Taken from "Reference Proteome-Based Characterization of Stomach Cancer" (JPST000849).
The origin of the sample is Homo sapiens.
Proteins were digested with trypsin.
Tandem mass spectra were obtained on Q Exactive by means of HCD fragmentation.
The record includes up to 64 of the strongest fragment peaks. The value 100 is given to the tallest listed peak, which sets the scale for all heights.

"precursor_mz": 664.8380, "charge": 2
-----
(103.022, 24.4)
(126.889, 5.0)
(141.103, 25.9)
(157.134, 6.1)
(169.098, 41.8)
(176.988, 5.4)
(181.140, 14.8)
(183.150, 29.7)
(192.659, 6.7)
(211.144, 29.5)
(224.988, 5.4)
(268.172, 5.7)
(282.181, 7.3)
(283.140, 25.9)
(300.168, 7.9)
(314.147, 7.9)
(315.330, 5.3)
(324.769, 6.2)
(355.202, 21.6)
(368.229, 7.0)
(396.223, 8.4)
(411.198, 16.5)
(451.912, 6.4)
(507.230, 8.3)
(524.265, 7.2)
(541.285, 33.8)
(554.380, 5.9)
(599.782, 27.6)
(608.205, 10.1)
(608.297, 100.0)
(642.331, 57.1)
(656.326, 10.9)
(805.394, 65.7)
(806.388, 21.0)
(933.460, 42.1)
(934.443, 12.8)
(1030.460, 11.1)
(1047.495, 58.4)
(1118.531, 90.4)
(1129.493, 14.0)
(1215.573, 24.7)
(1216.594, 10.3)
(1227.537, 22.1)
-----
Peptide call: LPANQYTWSSR[Label:13C(6)]
Confidence: firm, 99%
Mods: a heavy SILAC label on R11; Elemental formula: C53[13C]6H87N17O18; Explained intensity: 77%; Protein: Tripeptidyl-peptidase 2 (TPP2, P29144); Residues: 402-412; Precursor neutral mass: 1327.661 Da
Ions assigned:
141.103 int(PA-CO)
169.098 int(PA)
181.140 y1
183.150 a2
211.144 b2
268.172 y2
282.181 b3
283.140 int(PAN)
314.147 int(ANQ)
355.202 y3
368.229 a4
396.223 b4
411.198 int(PANQ)
541.285 y4
599.782 y10-NH3²⁺
608.297 y10²⁺
642.331 y5
656.326 precursor-NH3²⁺
805.394 y6
933.460 y7
1030.460 y8-NH3
1047.495 y8
1118.531 y9